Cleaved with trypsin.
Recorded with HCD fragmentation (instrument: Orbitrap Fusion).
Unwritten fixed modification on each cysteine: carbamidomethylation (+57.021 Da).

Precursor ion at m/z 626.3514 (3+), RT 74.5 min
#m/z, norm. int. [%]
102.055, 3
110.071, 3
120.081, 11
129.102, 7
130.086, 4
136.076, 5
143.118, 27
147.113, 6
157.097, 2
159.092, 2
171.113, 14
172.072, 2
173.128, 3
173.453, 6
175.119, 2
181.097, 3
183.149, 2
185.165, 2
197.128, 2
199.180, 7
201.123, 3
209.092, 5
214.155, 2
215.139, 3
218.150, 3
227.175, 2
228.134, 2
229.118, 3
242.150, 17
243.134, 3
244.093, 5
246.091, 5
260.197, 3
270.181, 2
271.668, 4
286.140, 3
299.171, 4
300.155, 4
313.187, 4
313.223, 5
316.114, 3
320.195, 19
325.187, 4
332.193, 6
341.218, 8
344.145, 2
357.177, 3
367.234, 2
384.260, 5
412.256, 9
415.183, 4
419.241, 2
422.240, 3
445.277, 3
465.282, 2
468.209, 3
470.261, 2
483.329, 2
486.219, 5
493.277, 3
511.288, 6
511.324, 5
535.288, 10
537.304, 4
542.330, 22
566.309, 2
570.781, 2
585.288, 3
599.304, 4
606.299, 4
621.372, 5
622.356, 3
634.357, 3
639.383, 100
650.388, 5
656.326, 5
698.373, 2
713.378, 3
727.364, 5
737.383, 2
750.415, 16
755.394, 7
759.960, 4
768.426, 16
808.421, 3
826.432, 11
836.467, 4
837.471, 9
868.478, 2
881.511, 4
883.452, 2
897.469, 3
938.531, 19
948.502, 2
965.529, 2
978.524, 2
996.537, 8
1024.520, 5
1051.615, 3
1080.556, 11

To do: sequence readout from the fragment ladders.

The precursor sits at m/z 626.3514 with charge 3+, so the neutral mass is 1876.032 Da.

y ladder as read from the C-terminus, with water plus a proton (19.018) as the base:
y1 147.113: +128.095 = K
y2 218.150: +71.037 = A
y3 332.193: +114.043 = N
y4 445.277: +113.084 = L/I
y5 542.330: +97.053 = P
y6 639.383: +97.053 = P
y7 768.426: +129.043 = E
y8 881.511: +113.085 = L/I
y9 938.531: +57.020 = G
y10 1051.615: +113.084 = L/I
Step from the final y ion to the whole peptide (MH+): 825.42 = a gap of unknown composition

b series | from N-terminus | start H+ (1.007):
b ion 242.150: +241.143 = possibly L/I + Q (order not shown)
b ion 341.218: +99.068 = V
b ion 412.256: +71.038 = A
b ion 511.324: +99.068 = V
b ion 755.394: +244.070 = possibly D + E, or M(+15.99) + P (order not shown)
b ion 826.432: +71.038 = A
b ion 996.537: +170.105 = possibly A + V, or G + L/I (order not shown)

From these steps alone: (241.143 Da)VAV(244.070 Da)ALGLEPPLNAK. Read L as L or I.

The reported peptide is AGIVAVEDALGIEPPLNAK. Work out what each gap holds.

AGI accounts for the 241.143 gap (calc. 241.143).
ED accounts for the 244.070 gap (calc. 244.070).
Total: 1876.031 Da calculated, 1876.032 Da from the precursor.

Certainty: near certain, 99%
Annotated peaks: {"102.055": "E immonium", "129.102": "y1-H2O", "130.086": "y1-NH3", "147.113": "y1", "201.123": "y2-NH3", "214.155": "a3", "215.139": "internal IE-CO", "218.150": "y2", "228.134": "internal LN", "229.118": "internal VE", "242.150": "b3", "243.134": "internal IE", "270.181": "internal GIV", "271.668": "y5 2+", "299.171": "internal LNA", "300.155": "internal AVE", "313.223": "a4", "316.114": "internal EDA", "320.195": "y6 2+", "325.187": "internal PLN", "332.193": "y3", "341.218": "b4", "344.145": "internal VED", "357.177": "internal DALG", "384.260": "a5", "412.256": "b5", "415.183": "internal AVED", "422.240": "internal PPLN", "445.277": "y4", "483.329": "a6", "493.277": "internal PPLNA", "511.324": "b6", "542.330": "y5", "622.356": "b7-H2O", "639.383": "y6", "737.383": "b8-H2O", "750.415": "y7-H2O", "755.394": "b8", "768.426": "y7", "808.421": "b9-H2O", "826.432": "b9", "881.511": "y8", "938.531": "y9", "978.524": "b11-H2O", "996.537": "b11", "1051.615": "y10"}
Likely also present: GIDQWINYLK (2+), giving b2 171.113, y2 260.197, b3 286.140, y4 537.304, y5 650.388, y6 836.467